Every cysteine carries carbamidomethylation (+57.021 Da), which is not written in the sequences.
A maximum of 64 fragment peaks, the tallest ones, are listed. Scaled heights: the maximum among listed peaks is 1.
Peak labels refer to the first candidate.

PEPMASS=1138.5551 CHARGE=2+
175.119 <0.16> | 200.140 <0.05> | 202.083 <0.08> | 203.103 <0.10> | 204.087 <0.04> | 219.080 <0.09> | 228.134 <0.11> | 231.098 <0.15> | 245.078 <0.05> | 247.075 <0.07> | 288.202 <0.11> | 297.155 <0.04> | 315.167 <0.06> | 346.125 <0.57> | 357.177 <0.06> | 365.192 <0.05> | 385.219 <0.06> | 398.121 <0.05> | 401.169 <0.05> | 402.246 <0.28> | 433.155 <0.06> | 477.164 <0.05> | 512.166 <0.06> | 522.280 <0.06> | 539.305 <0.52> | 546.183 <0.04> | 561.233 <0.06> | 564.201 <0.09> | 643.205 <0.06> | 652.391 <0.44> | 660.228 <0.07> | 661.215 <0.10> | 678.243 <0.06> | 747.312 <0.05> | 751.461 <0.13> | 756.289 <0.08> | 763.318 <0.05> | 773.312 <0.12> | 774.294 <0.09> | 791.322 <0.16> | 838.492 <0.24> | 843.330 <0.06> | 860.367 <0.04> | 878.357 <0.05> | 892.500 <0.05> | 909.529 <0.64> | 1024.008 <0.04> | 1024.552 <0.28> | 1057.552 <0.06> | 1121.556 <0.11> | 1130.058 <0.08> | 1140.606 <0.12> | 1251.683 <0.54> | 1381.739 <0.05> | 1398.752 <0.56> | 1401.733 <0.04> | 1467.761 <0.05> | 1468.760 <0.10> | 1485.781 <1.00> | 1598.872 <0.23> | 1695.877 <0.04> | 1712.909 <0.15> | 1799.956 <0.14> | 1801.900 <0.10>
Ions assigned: {"175.119": "y(1) +R", "288.202": "y(2) +L", "402.246": "y(3) +N", "539.305": "y(4) +H", "652.391": "y(5) +L", "751.461": "y(6) +V", "838.492": "y(7) +S", "909.529": "y(8) +A", "1024.552": "y(9) +D", "1251.683": "y(11) +LN", "1398.752": "y(12) +F", "1485.781": "y(13) +S", "1598.872": "y(14) +L", "1712.909": "y(15) +N", "1799.956": "y(16) +S", "231.098": "b(2) +TE", "346.125": "b(3) +D", "477.164": "b(4) +M", "564.201": "b(5) +S", "678.243": "b(6) +N", "791.322": "b(7) +L", "878.357": "b(8) +S", "385.219": "y(3)-NH3", "522.280": "y(4)-NH3", "892.500": "y(8)-NH3", "1381.739": "y(12)-NH3", "1467.761": "y(13)-H2O", "1468.760": "y(13)-NH3", "1695.877": "y(15)-NH3", "546.183": "b(5)-H2O", "660.228": "b(6)-H2O", "661.215": "b(6)-NH3", "773.312": "b(7)-H2O", "774.294": "b(7)-NH3", "203.103": "a(2)", "200.140": "int. NL-CO", "202.083": "int. SN", "219.080": "int. MS", "228.134": "int. NL", "245.078": "int. ED", "247.075": "int. DM", "297.155": "int. SNL-H2O", "315.167": "int. SNL", "365.192": "int. LHN"}
Peptide: TEDMSNLSFLNDASVLHNLR
Estimated confidence: very high, 99%
Modified residues: none
Monoisotopic mass: 2275.0903 Da
Error: +2.4 ppm
Intensity explained: 86%
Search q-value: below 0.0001
Neutral mass: 2275.096 Da
Order not shown by the fragments: T1-E2, L10-N11

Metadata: The proteins underwent trypsin digestion. Which fragmentation method? HCD.